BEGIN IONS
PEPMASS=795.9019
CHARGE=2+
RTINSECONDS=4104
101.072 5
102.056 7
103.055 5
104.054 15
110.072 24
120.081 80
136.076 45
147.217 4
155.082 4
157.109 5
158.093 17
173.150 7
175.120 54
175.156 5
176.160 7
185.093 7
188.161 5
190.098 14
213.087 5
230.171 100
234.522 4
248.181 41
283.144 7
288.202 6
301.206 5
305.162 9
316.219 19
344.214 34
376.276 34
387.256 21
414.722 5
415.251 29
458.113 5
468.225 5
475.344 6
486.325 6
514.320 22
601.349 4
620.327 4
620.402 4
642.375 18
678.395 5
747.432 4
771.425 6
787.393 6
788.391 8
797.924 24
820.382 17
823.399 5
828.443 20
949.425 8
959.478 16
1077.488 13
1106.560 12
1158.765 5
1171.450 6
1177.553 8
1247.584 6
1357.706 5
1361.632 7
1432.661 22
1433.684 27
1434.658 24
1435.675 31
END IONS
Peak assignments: 175.120 is y1, 820.382 is y6, 949.425 is y7, 1077.488 is y8, 1247.584 is y10, 344.214 is b1, 415.251 is b2, 514.320 is b3, 642.375 is b4, 771.425 is b5, 828.443 is b6, 959.478 is b7, 1106.560 is b8, 157.109 is y1-H2O, 158.093 is y1-NH3, 305.162 is y2-NH3, 468.225 is y3-NH3, 316.219 is a1, 387.256 is a2, 486.325 is a3, 787.393 is parent-NH3^2, 101.072 is Imm-Q, 102.056 is Imm-E, 104.054 is Imm-M, 120.081 is Imm-F, 136.076 is Imm-Y, 230.171 is tag ion
Sequence: [TMT6plex]-NAVQEGMFYFR
ID confidence: 99%
Modifications: a TMT 6/10/11-plex tag on the N-terminus
Molecular formula: C70[13C]4H108N17[15N]O19S
Share of listed intensity explained: 60%
From protein: Glutamate--cysteine ligase (GCLC, A0A669B4W1)
Residues: 478-488

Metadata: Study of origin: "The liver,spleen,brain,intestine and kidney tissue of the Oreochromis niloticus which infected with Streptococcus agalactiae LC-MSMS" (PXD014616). This sample is of Oreochromis niloticus niloticus origin. Sample details: fraction: 5. The peptides result from digestion with trypsin. The spectra come from Q Exactive, and fragmentation was by HCD.